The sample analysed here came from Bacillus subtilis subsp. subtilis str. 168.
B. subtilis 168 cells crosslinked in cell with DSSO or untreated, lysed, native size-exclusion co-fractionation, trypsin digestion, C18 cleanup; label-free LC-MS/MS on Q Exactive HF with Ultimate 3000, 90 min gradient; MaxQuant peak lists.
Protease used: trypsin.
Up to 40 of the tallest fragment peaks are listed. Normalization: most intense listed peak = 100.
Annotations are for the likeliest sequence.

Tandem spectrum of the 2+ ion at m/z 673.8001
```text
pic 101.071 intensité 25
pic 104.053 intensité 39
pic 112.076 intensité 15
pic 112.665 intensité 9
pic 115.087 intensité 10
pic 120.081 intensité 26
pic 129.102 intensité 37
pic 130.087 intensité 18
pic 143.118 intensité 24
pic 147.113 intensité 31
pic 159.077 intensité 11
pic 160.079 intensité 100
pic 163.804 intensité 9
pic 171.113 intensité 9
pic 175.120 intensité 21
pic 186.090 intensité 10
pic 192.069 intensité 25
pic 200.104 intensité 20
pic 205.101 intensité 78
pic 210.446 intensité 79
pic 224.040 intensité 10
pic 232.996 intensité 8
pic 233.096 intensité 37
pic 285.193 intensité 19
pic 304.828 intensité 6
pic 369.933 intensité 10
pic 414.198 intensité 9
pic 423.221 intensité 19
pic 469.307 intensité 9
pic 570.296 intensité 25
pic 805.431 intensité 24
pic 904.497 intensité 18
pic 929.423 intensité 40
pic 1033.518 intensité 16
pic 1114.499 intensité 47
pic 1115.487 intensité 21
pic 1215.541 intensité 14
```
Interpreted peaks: 205.101 a_2, 1114.499 y_9, 929.423 y_7, 104.053 immonium M, 233.096 b_2, 129.102 y_1-18, 147.113 y_1, 120.081 immonium F, 570.296 y_4, 101.071 immonium Q, 423.221 y_3, 130.087 y_1-17, 1215.541 y_10, 159.077 int TG
Best match: MTGQTEEFFEK
Chance of being right: 0.99
Mods: none
Formula: C59H87N13O21S
Calculated monoisotopic mass: 1345.5860 Da
Precursor error: -0.3 ppm
Explained intensity: 48%
Bonds covered: 6 of 10
Organism: Bacillus subtilis
Measured neutral mass: 1345.586 Da